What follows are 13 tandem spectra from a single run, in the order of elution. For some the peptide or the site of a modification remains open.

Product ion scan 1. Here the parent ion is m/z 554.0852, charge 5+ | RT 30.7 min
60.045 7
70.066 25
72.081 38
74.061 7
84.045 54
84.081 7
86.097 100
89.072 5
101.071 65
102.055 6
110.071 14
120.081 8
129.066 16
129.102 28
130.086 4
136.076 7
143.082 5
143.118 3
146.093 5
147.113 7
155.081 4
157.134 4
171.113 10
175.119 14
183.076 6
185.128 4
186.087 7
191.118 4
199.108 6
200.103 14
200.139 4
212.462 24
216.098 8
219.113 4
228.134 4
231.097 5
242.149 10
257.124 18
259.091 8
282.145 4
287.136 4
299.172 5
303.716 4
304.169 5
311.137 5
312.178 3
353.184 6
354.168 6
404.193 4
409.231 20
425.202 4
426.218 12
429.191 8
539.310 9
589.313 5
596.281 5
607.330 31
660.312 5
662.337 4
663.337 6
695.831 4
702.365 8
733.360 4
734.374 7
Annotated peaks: 60.05 = imm S, 70.07 = imm P, 72.08 = imm V, 74.06 = imm T, 84.05 = imm E-H2O, 86.10 = imm L/I, 101.07 = imm Q, 102.06 = imm E, 110.07 = imm H, 175.12 = y1, 242.15 = int VAA, 287.14 = int QAS, 299.17 = int AQV, 304.17 = y5²⁺, 312.18 = y2, 404.19 = b6²⁺, 409.23 = y3, 589.31 = y5-H2O, 596.28 = b9²⁺, 607.33 = y5, 660.31 = b10²⁺, 695.83 = b11²⁺
Suggested sequence: RQEQQHQQQQASQAQVAALPTPHR selected as M+1, 0.80 or another sequence or form, 0.20

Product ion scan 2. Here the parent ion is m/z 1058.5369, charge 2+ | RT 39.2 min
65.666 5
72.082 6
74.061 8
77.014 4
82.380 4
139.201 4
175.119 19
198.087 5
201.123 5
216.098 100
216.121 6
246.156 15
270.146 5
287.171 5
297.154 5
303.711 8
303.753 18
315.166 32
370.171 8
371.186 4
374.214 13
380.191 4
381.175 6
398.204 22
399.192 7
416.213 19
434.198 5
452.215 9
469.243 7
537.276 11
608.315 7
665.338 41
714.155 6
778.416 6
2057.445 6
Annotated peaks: 72.08 = imm V, 74.06 = a1, 175.12 = y1, 198.09 = b2-H2O, 201.12 = int VT, 216.10 = b2, 246.16 = y2, 287.17 = a3, 297.15 = b3-H2O, 315.17 = b3, 374.21 = y3, 398.20 = b4-H2O, 399.19 = b4-NH3, 416.21 = b4, 469.24 = b5-H2O, 537.28 = y4, 608.32 = y5, 665.34 = y6, 778.42 = y7
Suggested sequence: TNVTAGEAGGITQHIGAYQAR selected as M+1, 0.99

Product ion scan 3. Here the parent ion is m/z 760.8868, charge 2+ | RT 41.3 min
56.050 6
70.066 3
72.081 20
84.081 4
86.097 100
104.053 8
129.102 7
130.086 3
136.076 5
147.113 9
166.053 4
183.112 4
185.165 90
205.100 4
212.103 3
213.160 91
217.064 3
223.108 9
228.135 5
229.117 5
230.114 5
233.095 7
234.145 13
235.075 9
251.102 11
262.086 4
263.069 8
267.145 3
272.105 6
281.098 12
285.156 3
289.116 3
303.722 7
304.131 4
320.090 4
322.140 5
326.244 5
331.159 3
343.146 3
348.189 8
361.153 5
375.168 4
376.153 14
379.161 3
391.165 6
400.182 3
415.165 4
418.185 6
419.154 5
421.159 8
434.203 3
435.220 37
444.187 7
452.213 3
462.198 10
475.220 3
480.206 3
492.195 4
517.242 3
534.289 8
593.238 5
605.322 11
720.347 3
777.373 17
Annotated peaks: 72.08 = imm V, 84.08 = imm K-NH3, 86.10 = imm L/I, 104.05 = imm M, 129.10 = y1-H2O, 130.09 = y1-NH3, 147.11 = y1, 185.17 = a2, 213.16 = b2, 229.12 = int LN[+0.9840], 234.15 = y2, 235.08 = int N[+0.9840]M[+15.9949]-CO, 263.07 = int N[+0.9840]M[+15.9949], 289.12 = int SNS, 304.13 = int M[+15.9949]GV, 320.09 = int N[+0.9840]M[+15.9949]G, 326.24 = b3, 331.16 = y3-NH3, 348.19 = y3, 361.15 = int M[+15.9949]GVG, 376.15 = int LN[+0.9840]M[+15.9949], 435.22 = y4, 475.22 = int VLN[+0.9840]M[+15.9949], 534.29 = y5, 605.32 = y6, 720.35 = y7, 777.37 = y8
Suggested sequence: IVLN[+0.9840]M[+15.9949]GVGDAVSNSK, 0.95

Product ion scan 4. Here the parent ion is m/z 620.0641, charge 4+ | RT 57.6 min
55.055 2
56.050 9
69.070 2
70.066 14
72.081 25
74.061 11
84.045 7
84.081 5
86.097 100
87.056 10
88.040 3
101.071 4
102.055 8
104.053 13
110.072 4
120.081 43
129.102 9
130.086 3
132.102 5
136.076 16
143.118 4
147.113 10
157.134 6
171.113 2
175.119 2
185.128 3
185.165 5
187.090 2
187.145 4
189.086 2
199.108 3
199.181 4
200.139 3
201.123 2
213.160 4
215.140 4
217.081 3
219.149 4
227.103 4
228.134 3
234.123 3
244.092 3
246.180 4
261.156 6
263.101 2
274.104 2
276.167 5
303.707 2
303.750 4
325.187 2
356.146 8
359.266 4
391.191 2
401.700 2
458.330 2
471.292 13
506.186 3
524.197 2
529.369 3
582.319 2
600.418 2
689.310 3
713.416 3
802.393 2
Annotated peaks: 70.07 = imm P, 72.08 = imm V, 74.06 = y1²⁺, 84.05 = imm E-H2O, 84.08 = imm K-NH3, 86.10 = imm L/I, 87.06 = imm N, 102.06 = imm E, 104.05 = imm M, 110.07 = imm H, 120.08 = imm F, 129.10 = y1-H2O, 130.09 = y1-NH3, 143.12 = int GL-CO, 147.11 = y1, 171.11 = int GL, 187.15 = int TL-CO, 199.11 = int PE-CO, 200.14 = int LN-CO, 215.14 = int TL, 227.10 = int PE, 228.13 = int LN, 261.16 = y2, 325.19 = int PLN, 356.15 = int PEE, 401.70 = b8²⁺, 471.29 = y4, 582.32 = y5-H2O, 689.31 = b7, 713.42 = y6, 802.39 = b8
Suggested sequence: SHHNVGGLPEEMNFTLIEPLNK selected as M+1, 0.85 or another sequence or form, 0.15

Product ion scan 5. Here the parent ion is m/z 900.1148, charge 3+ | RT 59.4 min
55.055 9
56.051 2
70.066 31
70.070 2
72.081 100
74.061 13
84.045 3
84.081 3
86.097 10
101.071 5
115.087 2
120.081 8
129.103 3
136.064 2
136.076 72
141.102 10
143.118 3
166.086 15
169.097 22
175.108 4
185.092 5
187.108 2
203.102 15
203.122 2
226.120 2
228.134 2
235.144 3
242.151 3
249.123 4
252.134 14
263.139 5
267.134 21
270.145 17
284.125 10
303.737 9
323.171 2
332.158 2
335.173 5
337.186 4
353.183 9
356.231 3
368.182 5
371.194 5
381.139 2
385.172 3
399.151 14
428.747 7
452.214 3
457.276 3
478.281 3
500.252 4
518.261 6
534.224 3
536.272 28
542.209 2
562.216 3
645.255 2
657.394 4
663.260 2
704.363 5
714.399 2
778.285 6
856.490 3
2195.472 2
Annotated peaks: 70.07 = imm P, 72.08 = imm V, 74.06 = imm T, 84.05 = imm Q-NH3, 84.08 = imm K-NH3, 86.10 = imm L/I, 101.07 = imm Q, 120.08 = b3-H2O²⁺, 136.08 = imm Y, 166.09 = y1, 169.10 = b2-NH3, 175.11 = int TT-CO, 185.09 = int TT-H2O, 203.10 = int TT, 228.13 = int GAV, 235.14 = int VY-CO, 242.15 = int IQ, 249.12 = y2-H2O, 252.13 = int PAT-H2O, 263.14 = int VY, 267.13 = y2, 270.15 = int PAT, 284.13 = int PAD, 337.19 = int PAPA, 356.23 = b4, 368.18 = y3, 371.19 = int PATT, 385.17 = int TDPA, 399.15 = int PADD, 428.75 = b9²⁺, 457.28 = b5, 478.28 = b10²⁺, 518.26 = y5-H2O, 536.27 = y5, 562.22 = int PADDY, 657.39 = b7, 663.26 = int PADDYT, 704.36 = y7, 856.49 = b9
Suggested sequence: KGAVTSIQAVYVPADDYTDPAPATTF, 0.90

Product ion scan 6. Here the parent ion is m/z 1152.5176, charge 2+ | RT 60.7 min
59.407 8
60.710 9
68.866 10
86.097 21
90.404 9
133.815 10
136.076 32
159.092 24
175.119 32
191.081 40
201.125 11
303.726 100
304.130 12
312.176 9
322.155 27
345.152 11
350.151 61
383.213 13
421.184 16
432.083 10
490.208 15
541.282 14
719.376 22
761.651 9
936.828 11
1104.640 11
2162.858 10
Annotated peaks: 86.10 = imm L/I, 136.08 = imm Y, 159.09 = imm W, 175.12 = y1, 201.13 = int SL, 312.18 = y2, 322.16 = a2, 345.15 = int WAS, 350.15 = b2, 383.21 = y3, 421.18 = b3, 490.21 = b4-H2O, 541.28 = y5
Suggested sequence: YWASLGDDM[+15.9949]FINDAFGTAHR selected as M+1, 0.90

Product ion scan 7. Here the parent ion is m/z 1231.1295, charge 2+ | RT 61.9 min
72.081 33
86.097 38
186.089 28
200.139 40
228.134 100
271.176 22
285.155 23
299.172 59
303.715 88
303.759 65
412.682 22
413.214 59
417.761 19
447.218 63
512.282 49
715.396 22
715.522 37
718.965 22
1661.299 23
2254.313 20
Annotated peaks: 72.08 = imm V, 86.10 = imm L/I, 186.09 = int AN, 200.14 = a2, 228.13 = b2, 271.18 = a3, 285.16 = int ANV, 299.17 = b3, 413.21 = b4, 447.22 = y4, 512.28 = b5
Suggested sequence: NLANVQVM[+15.9949]TTN[+0.9840]GINVLDVVNADK selected as M+2, 0.40 or NLANVQVM[+15.9949]TTNGIN[+0.9840]VLDVVNADK selected as M+2, 0.15 or another sequence or form, 0.45

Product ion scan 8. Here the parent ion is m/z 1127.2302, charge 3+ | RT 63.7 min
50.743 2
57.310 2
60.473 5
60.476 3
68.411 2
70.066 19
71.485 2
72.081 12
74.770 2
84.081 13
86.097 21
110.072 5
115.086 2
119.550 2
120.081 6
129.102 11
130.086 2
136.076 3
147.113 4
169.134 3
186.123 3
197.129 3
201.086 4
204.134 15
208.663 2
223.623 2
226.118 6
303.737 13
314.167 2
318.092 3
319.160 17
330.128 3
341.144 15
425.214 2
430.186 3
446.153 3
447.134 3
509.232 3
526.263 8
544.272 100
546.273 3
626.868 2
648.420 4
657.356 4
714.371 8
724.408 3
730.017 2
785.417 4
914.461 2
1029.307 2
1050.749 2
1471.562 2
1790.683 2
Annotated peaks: 70.07 = imm P, 72.08 = imm V, 84.08 = imm K-NH3, 86.10 = imm L/I, 110.07 = imm H, 120.08 = imm F, 129.10 = y1-H2O, 130.09 = y1-NH3, 147.11 = y1, 169.13 = int PV-CO, 186.12 = y2-H2O, 197.13 = int PV, 201.09 = int EA, 204.13 = y2, 226.12 = int PQ, 318.09 = int SDD, 319.16 = y3, 330.13 = int EEA, 341.14 = int PQD, 447.13 = int SDDE, 526.26 = y5-H2O, 544.27 = y5, 648.42 = b6, 657.36 = y6, 714.37 = y7, 785.42 = y8, 914.46 = y9
Suggested sequence: KLGIHVASPVFDGASDDEIEEALAEAGLPQDGK selected as M+1, 0.90

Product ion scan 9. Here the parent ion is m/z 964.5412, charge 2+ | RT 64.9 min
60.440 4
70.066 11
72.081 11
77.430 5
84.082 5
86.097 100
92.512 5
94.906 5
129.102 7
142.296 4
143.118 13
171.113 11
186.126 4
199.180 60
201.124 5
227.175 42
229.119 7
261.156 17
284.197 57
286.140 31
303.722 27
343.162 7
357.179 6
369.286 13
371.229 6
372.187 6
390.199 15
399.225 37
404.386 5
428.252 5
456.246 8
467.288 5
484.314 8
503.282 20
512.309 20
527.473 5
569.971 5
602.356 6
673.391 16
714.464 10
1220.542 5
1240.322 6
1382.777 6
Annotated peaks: 72.08 = imm V, 84.08 = imm K-NH3, 86.10 = imm L/I, 129.10 = y1-H2O, 143.12 = int IG-CO, 171.11 = int IG, 199.18 = a2, 201.12 = int ID-CO, 227.18 = b2, 229.12 = int ID, 261.16 = y3, 284.20 = b3, 286.14 = int GID, 357.18 = int LEGG, 372.19 = y4-H2O, 390.20 = y4, 399.23 = int IGID, 484.31 = a5, 503.28 = y5, 512.31 = b5, 602.36 = y6, 673.39 = y7
Suggested sequence: IIGIDLGTTNSAVAVLEGGK, 0.90

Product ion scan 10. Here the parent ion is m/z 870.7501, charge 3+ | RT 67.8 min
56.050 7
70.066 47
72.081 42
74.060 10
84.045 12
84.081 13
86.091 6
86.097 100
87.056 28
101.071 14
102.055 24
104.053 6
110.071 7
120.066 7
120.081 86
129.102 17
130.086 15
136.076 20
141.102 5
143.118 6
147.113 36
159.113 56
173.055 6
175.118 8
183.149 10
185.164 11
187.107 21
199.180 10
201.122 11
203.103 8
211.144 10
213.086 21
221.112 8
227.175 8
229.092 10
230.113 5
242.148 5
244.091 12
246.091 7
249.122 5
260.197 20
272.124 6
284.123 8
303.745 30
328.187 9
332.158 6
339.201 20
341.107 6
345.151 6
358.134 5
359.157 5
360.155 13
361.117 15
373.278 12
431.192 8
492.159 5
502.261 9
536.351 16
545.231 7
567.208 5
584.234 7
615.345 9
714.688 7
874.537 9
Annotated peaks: 70.07 = imm P, 72.08 = imm V, 74.06 = y1²⁺, 84.05 = imm E-H2O, 84.08 = imm K-NH3, 86.10 = imm L/I, 87.06 = imm N, 101.07 = imm Q, 102.06 = imm E, 120.08 = imm F, 129.10 = y1-H2O, 130.09 = y1-NH3, 136.08 = imm Y, 147.11 = y1, 159.11 = a2, 173.06 = int GD, 183.15 = int PL-CO, 187.11 = b2, 199.18 = int LI-CO, 211.14 = int PL, 213.09 = int PD, 227.18 = int LI, 229.09 = int NN, 242.15 = int LQ, 244.09 = int NE, 260.20 = y2, 272.12 = int VGD, 284.12 = int APD, 339.20 = int PLQ, 358.13 = int NNE, 359.16 = b4, 360.16 = int PDF, 373.28 = y3, 431.19 = int FAPD, 536.35 = y4, 545.23 = b6, 584.23 = b7-H2O, 615.35 = int PLQYL, 874.54 = y7
Suggested sequence: SVGDEGGFAPDFANNEEPLQYLIK, 0.85 or another sequence or form, 0.15

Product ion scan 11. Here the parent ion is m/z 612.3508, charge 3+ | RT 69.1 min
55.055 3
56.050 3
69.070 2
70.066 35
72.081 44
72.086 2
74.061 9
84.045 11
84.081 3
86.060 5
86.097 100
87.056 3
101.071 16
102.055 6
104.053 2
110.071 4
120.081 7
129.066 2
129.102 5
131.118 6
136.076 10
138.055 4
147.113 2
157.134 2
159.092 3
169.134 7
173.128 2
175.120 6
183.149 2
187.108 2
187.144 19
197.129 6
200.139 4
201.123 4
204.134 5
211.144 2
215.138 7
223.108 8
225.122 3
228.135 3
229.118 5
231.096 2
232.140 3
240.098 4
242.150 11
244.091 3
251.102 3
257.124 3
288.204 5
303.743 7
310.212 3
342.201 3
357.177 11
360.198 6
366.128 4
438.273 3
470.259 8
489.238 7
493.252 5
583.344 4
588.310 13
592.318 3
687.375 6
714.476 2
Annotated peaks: 70.07 = imm P, 72.08 = imm V, 84.05 = imm E-H2O, 86.10 = imm L/I, 101.07 = imm Q, 102.06 = imm E, 169.13 = int PV-CO, 175.12 = y1, 183.15 = int LP-CO, 197.13 = int PV, 200.14 = int QV-CO, 201.12 = int DI-CO, 211.14 = int LP, 225.12 = b2-NH3, 228.14 = int QV, 229.12 = int DI, 232.14 = y2, 242.15 = b2, 244.09 = int QD, 257.12 = int QQ, 310.21 = int LPV, 342.20 = int DIL, 357.18 = b3, 360.20 = y3, 438.27 = int PVLQ, 470.26 = b4, 489.24 = y4, 583.34 = b5, 588.31 = y5, 687.38 = y6
Suggested sequence: IQDILPVLQQVVEQGR, 0.99

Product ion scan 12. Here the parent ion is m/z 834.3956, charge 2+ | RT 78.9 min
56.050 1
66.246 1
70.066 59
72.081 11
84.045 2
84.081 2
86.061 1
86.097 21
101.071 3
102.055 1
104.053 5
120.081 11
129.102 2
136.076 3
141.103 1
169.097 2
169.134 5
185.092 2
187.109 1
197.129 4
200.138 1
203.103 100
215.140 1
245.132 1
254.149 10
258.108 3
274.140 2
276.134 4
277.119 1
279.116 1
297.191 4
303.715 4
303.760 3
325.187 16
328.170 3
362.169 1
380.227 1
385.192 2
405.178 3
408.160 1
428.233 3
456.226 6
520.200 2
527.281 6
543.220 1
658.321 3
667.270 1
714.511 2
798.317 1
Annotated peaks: 70.07 = imm P, 72.08 = imm V, 84.05 = imm E-H2O, 86.10 = imm L/I, 101.07 = imm Q, 102.06 = imm E, 104.05 = imm M, 120.08 = imm F, 141.10 = int AP-CO, 169.10 = int AP, 169.13 = int PV-CO, 185.09 = y2-H2O, 187.11 = a2, 197.13 = int PV, 203.10 = y2, 245.13 = int MI, 254.15 = int PVG, 258.11 = int QE, 274.14 = y3, 276.13 = int FQ, 277.12 = int EF, 279.12 = int FM, 325.19 = int PVGA, 328.17 = int MPV, 362.17 = b3, 385.19 = int MPVG, 405.18 = int FQE, 408.16 = int EFM, 520.20 = int DFQE, 527.28 = y6, 658.32 = y7
Suggested sequence: VDFQEFMIMPVGAPS, 0.50 or another sequence or form, 0.50

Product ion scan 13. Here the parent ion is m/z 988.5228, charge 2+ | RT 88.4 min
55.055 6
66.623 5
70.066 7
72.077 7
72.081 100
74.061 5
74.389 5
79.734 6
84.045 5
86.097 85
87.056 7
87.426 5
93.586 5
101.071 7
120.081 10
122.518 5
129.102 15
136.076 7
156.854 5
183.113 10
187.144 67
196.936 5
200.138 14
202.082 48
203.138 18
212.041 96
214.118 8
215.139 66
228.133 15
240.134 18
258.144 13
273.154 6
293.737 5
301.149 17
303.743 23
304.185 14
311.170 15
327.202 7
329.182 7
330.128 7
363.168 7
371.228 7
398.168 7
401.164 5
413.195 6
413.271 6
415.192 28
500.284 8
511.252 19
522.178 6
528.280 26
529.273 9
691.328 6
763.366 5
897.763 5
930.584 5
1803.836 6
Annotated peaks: 72.08 = imm V, 74.06 = imm T, 84.05 = imm Q-NH3, 86.10 = imm L/I, 87.06 = imm N, 101.07 = imm Q, 136.08 = imm Y, 187.14 = int TL-CO, 200.14 = int NI-CO, 202.08 = b2, 203.14 = y2, 214.12 = int NV, 215.14 = int TL, 228.13 = int NI, 240.13 = int GVT-H2O, 258.14 = int GVT, 273.15 = a3, 301.15 = b3, 304.19 = y3, 327.20 = int VNI, 329.18 = int AGVT, 330.13 = int DDV, 371.23 = int GVTL, 398.17 = b4-NH3, 401.16 = int DDVA, 415.19 = b4, 500.28 = a5, 511.25 = b5-NH3, 528.28 = b5
Suggested sequence: SNVNIYAQLIDDVAGVTLA, 0.90

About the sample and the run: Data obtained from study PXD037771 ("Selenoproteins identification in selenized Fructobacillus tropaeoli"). Sample from Fructobacillus tropaeoli. Sample details: strain: CRL 2034; material: cell-free extract; medium: MRSf; time: 24 h growth; extract: size-exclusion chromatography selenium peak fraction, trypsin digest. Cleavage enzyme: trypsin. The instrument was Q Exactive HF, and the fragmentation method was HCD.